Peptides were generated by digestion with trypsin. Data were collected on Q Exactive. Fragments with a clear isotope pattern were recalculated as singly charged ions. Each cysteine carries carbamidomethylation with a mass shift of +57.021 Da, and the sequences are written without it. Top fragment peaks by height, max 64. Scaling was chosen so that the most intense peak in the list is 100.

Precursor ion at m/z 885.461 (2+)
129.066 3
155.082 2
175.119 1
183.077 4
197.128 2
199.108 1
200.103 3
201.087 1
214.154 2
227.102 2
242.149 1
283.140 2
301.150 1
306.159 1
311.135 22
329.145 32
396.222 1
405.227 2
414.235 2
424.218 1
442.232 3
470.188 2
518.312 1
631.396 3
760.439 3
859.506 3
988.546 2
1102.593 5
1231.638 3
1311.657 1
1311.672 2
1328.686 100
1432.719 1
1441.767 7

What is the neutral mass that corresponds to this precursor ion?
1768.907 Da, calculated as (m/z − 1.00728) × 2.

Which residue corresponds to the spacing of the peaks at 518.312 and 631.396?
The gap amounts to 113.084; the matching residue is leucine or isoleucine (L/I) at residue mass 113.084.

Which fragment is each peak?
175.119 y1+
306.159 y2+
405.227 y3+
518.312 y4+
631.396 y5+
760.439 y6+
859.506 y7+
988.546 y8+
1102.593 y9+
1231.638 y10+
1328.686 y11+
1441.767 y12+
201.087 b2+
329.145 b3+
442.232 b4+
1311.657 y11-NH3+
183.077 b2-H2O+
311.135 b3-H2O+
424.218 b4-H2O+
301.150 a3+
414.235 a4+
199.108 int. PE-CO
200.103 int. AQ
214.154 int. QI-CO
227.102 int. PE
242.149 int. QI
470.188 int. PENE

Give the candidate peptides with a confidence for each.
EAQIPENEVELLVMR (0.99)

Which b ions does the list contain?
b2, b3 and b4.

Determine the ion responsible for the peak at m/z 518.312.
The ion at m/z 518.312 is y4+, corresponding to the last 4 residues (LVMR), charge 1+.

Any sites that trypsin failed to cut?
None.

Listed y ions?
y1, y2, y3, y4, y5, y6, y7, y8, y9, y10, y11 and y12.